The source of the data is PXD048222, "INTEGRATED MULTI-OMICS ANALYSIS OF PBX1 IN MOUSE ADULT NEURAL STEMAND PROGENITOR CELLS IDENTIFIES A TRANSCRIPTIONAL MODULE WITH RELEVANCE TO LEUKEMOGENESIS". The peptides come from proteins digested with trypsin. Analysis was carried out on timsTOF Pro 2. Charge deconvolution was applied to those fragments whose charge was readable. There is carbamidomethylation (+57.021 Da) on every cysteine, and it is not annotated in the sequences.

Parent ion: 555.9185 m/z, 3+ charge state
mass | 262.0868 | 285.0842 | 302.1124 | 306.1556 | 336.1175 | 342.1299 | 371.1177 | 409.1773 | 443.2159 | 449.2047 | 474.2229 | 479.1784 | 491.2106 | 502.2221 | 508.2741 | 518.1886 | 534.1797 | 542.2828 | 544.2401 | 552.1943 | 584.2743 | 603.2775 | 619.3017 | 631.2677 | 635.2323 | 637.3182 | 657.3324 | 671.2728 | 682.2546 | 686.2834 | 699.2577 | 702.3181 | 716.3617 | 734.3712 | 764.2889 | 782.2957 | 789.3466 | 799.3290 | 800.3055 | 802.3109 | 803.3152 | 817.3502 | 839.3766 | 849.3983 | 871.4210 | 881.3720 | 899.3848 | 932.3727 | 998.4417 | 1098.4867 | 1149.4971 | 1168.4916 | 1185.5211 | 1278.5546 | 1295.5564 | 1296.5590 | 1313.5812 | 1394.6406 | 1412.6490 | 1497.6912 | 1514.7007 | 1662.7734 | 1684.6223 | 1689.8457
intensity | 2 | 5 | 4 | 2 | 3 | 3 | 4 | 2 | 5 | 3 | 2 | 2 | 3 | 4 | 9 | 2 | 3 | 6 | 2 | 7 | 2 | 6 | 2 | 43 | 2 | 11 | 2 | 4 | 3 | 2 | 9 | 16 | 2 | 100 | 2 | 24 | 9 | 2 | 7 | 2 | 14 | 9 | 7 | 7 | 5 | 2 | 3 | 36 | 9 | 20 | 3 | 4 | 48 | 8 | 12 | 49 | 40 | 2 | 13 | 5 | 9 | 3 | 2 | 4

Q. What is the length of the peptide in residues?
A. Residues: 13.

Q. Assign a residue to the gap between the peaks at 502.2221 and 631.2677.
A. The spacing of 129.0456 matches glutamate (E), whose residue mass is 129.0426.

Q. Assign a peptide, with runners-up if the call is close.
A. SREEEWDPEYTPK (confidence 99%)

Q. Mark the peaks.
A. internal-DPE = 342.1299, b6²⁺ = 409.1773, internal-PEYT = 491.2106, b4 = 502.2221, y4 = 508.2741, y5-H2O = 619.3017, b5 = 631.2677, y5 = 637.3182, y6-H2O = 716.3617, y6 = 734.3712, a6 = 789.3466, b6-H2O = 799.3290, b6 = 817.3502, y7 = 849.3983, b7 = 932.3727

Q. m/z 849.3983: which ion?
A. The annotation at m/z 849.3983 is y7, which stands for the last 7 residues (DPEYTPK), charge 1+.

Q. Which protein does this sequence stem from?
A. Thyroid hormone receptor-associated protein 3 (Thrap3, Q569Z6), residues 860 to 872.

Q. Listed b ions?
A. b4, b5, b6 and b7.

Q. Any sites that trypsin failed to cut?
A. 1 in total, after R2.